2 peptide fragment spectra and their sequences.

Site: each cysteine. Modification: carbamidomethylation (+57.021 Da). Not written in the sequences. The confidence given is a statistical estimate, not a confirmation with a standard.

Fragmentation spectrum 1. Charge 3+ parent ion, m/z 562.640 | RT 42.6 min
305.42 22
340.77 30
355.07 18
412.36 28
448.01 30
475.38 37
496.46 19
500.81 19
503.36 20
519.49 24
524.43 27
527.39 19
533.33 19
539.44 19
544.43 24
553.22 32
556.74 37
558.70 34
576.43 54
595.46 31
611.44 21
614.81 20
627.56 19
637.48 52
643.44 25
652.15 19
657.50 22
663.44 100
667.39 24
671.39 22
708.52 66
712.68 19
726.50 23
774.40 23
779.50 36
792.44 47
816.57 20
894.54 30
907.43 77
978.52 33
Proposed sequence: APGKGILAADESTGSIAK
Confidence: 90%
Theoretical neutral mass: 1684.8996 Da
Protein match: Fructose-bisphosphate aldolase (ALDOA, A0A6J0U140)
Position in protein: 25-42
Assignments:
305.42 22 unknown
340.77 30 unknown
355.07 18 b8++
412.36 28 unknown
448.01 30 b10++
475.38 37 y5
496.46 19 unknown
500.81 19 unknown
503.36 20 b11-H2O++
519.49 24 unknown
524.43 27 b6
527.39 19 unknown
533.33 19 unknown
539.44 19 unknown
544.43 24 unknown
553.22 32 unknown
556.74 37 p-H2O+++
558.70 34 unknown
576.43 54 y6
595.46 31 unknown
611.44 21 unknown
614.81 20 unknown
627.56 19 unknown
637.48 52 b7
643.44 25 unknown
652.15 19 unknown
657.50 22 unknown
663.44 100 y7
667.39 24 unknown
671.39 22 unknown
708.52 66 b8
712.68 19 unknown
726.50 23 unknown
774.40 23 y8-H2O
779.50 36 b9
792.44 47 y8
816.57 20 unknown
894.54 30 b10
907.43 77 y9
978.52 33 y10

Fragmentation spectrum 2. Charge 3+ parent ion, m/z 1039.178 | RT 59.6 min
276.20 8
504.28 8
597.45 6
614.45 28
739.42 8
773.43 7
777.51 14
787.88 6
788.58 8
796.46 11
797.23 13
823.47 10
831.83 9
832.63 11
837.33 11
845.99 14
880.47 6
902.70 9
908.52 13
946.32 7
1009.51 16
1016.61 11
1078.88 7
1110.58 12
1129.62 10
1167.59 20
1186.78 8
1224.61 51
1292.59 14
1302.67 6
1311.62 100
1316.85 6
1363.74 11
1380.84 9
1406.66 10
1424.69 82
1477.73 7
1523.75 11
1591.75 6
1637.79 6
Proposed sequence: CDIDIRKDLYANNVLSGGTTMYPGIGDR via the M+1 peak
Confidence: 90%
Theoretical neutral mass: 3113.4910 Da
Protein match: Actin, aortic smooth muscle-like (LOC110073536, A0A6J0SU20)
Position in protein: 287-314
Assignments:
276.20 8 b2
504.28 8 b4
597.45 6 y6-NH3
614.45 28 y6
739.42 8 b12++
773.43 7 b6
777.51 14 y7
787.88 6 unknown
788.58 8 unknown
796.46 11 b13++
797.23 13 unknown
823.47 10 unknown
831.83 9 unknown
832.63 11 unknown
837.33 11 unknown
845.99 14 b14++
880.47 6 unknown
902.70 9 b15++
908.52 13 y8
946.32 7 b16++
1009.51 16 y9
1016.61 11 b8
1078.88 7 unknown
1110.58 12 y10
1129.62 10 b9
1167.59 20 y11
1186.78 8 unknown
1224.61 51 y12
1292.59 14 b10
1302.67 6 unknown
1311.62 100 y13
1316.85 6 unknown
1363.74 11 b11 or y25++
1380.84 9 unknown
1406.66 10 unknown
1424.69 82 y14
1477.73 7 b12
1523.75 11 y15
1591.75 6 b13
1637.79 6 y16

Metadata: Organism of origin: Pogona vitticeps. The study profiles transcriptome and proteome changes across the hibernation season in a reptile, the central bearded dragon. Brain, heart and skeletal muscle were taken from three male animals per time point; proteomics compared late hibernation with 2 months post-arousal using label-free quantification. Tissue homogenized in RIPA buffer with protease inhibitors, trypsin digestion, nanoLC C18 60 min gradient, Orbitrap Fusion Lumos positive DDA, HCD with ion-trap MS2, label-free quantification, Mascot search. The enzyme used for digestion was trypsin. Note that the instrument was Orbitrap Fusion Lumos. Fragment m/z values are accurate only to about 0.5.